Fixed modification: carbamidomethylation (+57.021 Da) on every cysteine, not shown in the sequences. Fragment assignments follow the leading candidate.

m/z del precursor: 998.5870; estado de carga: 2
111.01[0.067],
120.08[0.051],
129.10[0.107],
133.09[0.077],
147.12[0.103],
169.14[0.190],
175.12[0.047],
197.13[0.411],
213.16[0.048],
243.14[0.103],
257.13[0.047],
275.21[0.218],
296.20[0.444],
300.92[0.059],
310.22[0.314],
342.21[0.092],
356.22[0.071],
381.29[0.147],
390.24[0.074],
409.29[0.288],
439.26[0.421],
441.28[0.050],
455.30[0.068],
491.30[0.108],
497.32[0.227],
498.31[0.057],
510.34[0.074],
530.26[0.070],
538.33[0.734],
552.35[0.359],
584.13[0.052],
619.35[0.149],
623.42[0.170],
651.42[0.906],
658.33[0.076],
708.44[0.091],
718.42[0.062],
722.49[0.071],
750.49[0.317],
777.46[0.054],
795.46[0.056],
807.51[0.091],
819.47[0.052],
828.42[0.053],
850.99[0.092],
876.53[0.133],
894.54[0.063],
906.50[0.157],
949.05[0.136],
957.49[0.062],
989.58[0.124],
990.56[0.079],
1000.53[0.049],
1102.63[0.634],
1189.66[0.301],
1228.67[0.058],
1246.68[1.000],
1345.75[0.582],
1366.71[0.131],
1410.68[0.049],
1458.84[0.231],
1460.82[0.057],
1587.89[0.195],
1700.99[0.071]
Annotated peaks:
| m/z | ion |
|---|---|
| 1246.68 | y12 |
| 651.42 | b6 |
| 538.33 | b5 |
| 1102.63 | y10 |
| 1345.75 | y13 |
| 296.20 | b3 |
| 439.26 | internal PVIE |
| 197.13 | b2 |
| 552.35 | internal PVIEI |
| 750.49 | b7 |
| 310.22 | internal PVI |
| 1189.66 | y11 |
| 409.29 | b4 |
| 1458.84 | y14 |
| 275.21 | y2 |
| 1587.89 | y15 |
| 169.14 | a2 |
| 623.42 | a6 |
| 906.50 | y8 |
| 619.35 | y5 |
| 381.29 | a4 |
| 949.05 | y18^2 |
| 876.53 | b9-H2O |
| 989.58 | precursor-H2O^2 |
| 129.10 | y1-H2O |
| 243.14 | internal IE |
| 147.12 | y1 |
| 342.21 | internal VIE |
| 850.99 | y16^2 |
| 807.51 | b8 |
| 390.24 | y3 |
| 510.34 | a5 |
| 356.22 | internal IEI |
| 722.49 | a7 |
| 455.30 | internal VIEI |
| 894.54 | b9 |
| 718.42 | y6 |
| 1228.67 | y12-H2O |
| 819.47 | y7 |
| 213.16 | internal VI |
Peptide candidates: {"VPVIEIVGSPVSTVQTDKK": "99%"}
Modified residues: none | Chemical formula: C89H154N22O29 | Calculated monoisotopic mass: 1995.1252 Da | Precursor mass error: +17.1 ppm | Explained intensity: 85% | Backbone bonds with an ion: 16 of 18 | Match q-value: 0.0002 | Observed mass: 1995.159 Da | Residues the ladder does not order: P10-V11, Q15-T16

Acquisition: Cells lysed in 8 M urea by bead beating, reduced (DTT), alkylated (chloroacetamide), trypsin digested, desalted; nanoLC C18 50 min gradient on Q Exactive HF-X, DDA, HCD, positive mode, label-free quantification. Conditions of this sample: material: bacterial cells; medium: meat simulation medium; time: exponential growth phase. Proteins were digested with trypsin. MS/MS on Q Exactive HF-X, fragmentation by HCD.